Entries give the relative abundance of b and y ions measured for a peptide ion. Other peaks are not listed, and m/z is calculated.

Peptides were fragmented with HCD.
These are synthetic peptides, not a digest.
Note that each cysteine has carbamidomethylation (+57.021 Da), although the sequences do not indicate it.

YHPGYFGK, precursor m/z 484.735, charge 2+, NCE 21
147.113 8 y1
204.134 10 y2
301.130 912 b2
334.674 6 y6++
351.203 13 y3
398.182 5 b3
403.203 79 y7++
455.204 2 b4
514.266 4 y4
571.287 14 y5
618.267 4 b5
668.340 999 y6
765.336 6 b6
805.399 3 y7
822.357 9 b7

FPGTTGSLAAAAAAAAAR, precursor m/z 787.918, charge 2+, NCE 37
175.119 307 y1
245.128 220 b2
246.156 41 y2
302.150 148 b3
317.193 68 y3
388.230 86 y4
403.198 85 b4
459.267 99 y5
530.305 164 y6
601.342 307 y7
672.379 424 y8
714.384 132 y17++
743.416 789 y9
761.383 39 b8
814.453 999 y10
927.537 442 y11
1014.569 335 y12
1071.591 693 y13
1172.638 527 y14
1273.686 124 y15
1330.707 519 y16
1427.760 43 y17

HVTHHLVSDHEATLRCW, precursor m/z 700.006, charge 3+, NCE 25
205.097 243 y1
237.135 471 b2
363.196 89 b6++
475.241 79 b4
513.759 145 b9++
521.229 78 y3
536.753 222 y8++
582.289 211 b10++
637.783 152 y10++
646.810 378 b11++
682.329 201 b12++
725.384 114 b6
735.361 87 y5
743.859 73 y12++
806.398 286 y6
812.388 171 y13++
824.453 85 b7
880.918 159 y14++
931.442 999 y15++
935.440 207 y7
980.976 159 y16++
1026.512 107 b9
1072.499 86 y8

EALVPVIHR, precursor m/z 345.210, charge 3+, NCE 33
156.593 17 y2++
175.119 496 y1
201.087 44 b2
262.669 17 y4++
311.195 500 y5++
312.178 269 y2
314.171 18 b3
425.262 999 y3
524.330 699 y4
621.383 474 y5

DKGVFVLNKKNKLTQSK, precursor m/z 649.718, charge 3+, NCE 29
147.113 73 y1
234.145 71 y2
244.129 145 b2
301.151 71 b3
362.203 25 y3
400.219 79 b4
463.251 66 y4
473.788 36 y8++
537.835 23 y9++
547.287 36 b5
565.340 34 b10++
576.335 59 y5
594.857 36 y10++
622.362 33 b11++
646.356 42 b6
651.399 132 y11++
700.933 147 y12++
704.430 33 y6
742.951 31 b13++
759.440 29 b7
774.467 584 y13++
818.473 98 y7
824.001 129 y14++
852.512 999 y15++
857.504 62 b15++
901.020 51 b16++
946.568 83 y8
1074.663 18 y9
1188.706 41 y10
1301.790 28 y11

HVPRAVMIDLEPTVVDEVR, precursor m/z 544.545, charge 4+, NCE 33
175.119 164 y1
237.135 634 b2
274.187 280 y2
309.166 20 y5++
330.701 15 b6++
396.221 142 b7++
403.230 210 y3
452.763 71 b8++
457.751 241 y8++
510.276 956 b9++
518.257 629 y4
566.818 430 b10++
617.325 999 y5
631.340 619 b11++
660.394 20 b6
679.866 19 b12++
716.394 438 y6
730.390 52 b13++
791.435 73 b7
817.441 292 y7
904.519 65 b8
914.494 249 y8
1019.545 288 b9
1019.554 288 y18++
1132.630 66 b10
1261.672 107 b11

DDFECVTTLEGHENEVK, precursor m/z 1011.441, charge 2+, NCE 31
147.113 146 y1
231.061 138 b2
246.181 164 y2
378.130 359 b3
489.267 126 y4
507.172 297 b4
618.309 183 y5
667.203 254 b5
755.368 109 y6
758.359 163 y13++
766.271 118 b6
812.390 442 y7
822.880 91 y14++
896.415 87 y15++
941.432 439 y8
1054.516 383 y9
1155.564 481 y10
1256.612 999 y11
1355.680 317 y12
1515.711 205 y13
1776.702 93 b15

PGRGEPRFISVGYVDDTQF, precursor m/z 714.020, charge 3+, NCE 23
155.081 9 b2
166.086 358 y1
294.145 253 y2
375.704 9 b7++
395.193 54 y3
497.247 60 b5
505.780 104 b9++
510.219 14 y4
549.296 72 b10++
598.830 255 b11++
625.246 31 y5
627.341 175 b12++
708.873 862 b13++
724.315 36 y6
758.407 999 b14++
815.920 450 b15++
873.434 941 b16++
915.439 281 y16++
923.958 651 b17++
944.400 14 y8
987.987 599 b18++

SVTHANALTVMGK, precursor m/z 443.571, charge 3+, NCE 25
147.113 68 y1
187.108 186 b2
204.134 280 y2
217.625 17 y4++
268.149 40 y5++
305.651 31 b6++
324.691 36 y6++
335.175 504 y3
341.169 67 b7++
425.214 29 b4
434.243 286 y4
448.235 45 b9++
496.251 56 b5
521.279 100 y10++
535.291 999 y5
563.290 172 b11++
571.803 648 y11++
610.294 164 b6
621.337 38 y12++
648.375 130 y6
681.331 855 b7
719.412 35 y7
794.416 87 b8
833.455 55 y8
895.463 26 b9
904.492 162 y9

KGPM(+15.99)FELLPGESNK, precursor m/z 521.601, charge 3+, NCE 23
147.113 4 y1
261.156 4 y2
316.156 999 y6++
348.188 10 y3
353.665 51 b6++
372.698 45 y7++
410.207 96 b7++
430.212 8 b4
466.749 60 b8++
477.230 10 y4
515.276 6 b9++
534.252 57 y5
577.280 9 b5
631.305 892 y6
706.323 107 b6
744.389 22 y7
819.407 490 b7
857.473 8 y8
932.491 232 b8

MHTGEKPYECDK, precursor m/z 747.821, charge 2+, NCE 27
147.113 48 y1
262.140 47 y2
269.107 999 b2
370.154 174 b3
422.170 113 y3
556.218 164 b5
613.772 248 y10++
674.768 235 b11++
682.301 324 y11++
684.313 154 b6
811.329 407 y6
939.424 199 y7
1125.488 260 y9
1226.536 717 y10

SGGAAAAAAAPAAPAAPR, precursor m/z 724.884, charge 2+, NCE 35
145.061 15 b2
175.119 19 y1
202.082 123 b3
272.172 81 y2
273.119 135 b4
343.209 20 y3
344.156 196 b5
414.246 9 y4
415.194 181 b6
486.231 178 b7
511.299 173 y5
557.268 131 b8
582.336 46 y6
628.305 90 b9
653.373 30 y7
699.342 19 b10
750.426 999 y8
821.463 442 y9
892.500 495 y10
963.537 486 y11
1034.574 409 y12
1105.611 207 y13
1176.648 48 y14

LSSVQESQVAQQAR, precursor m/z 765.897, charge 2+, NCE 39
175.119 616 y1
201.123 339 b2
246.156 304 y2
288.155 158 b3
374.215 369 y3
387.224 47 b4
502.273 377 y4
573.310 997 y5
644.325 17 b6
672.379 519 y6
800.437 301 y7
859.416 6 b8
887.469 999 y8
1016.512 790 y9
1144.571 711 y10
1243.639 93 y11
1330.671 97 y12
1417.703 39 y13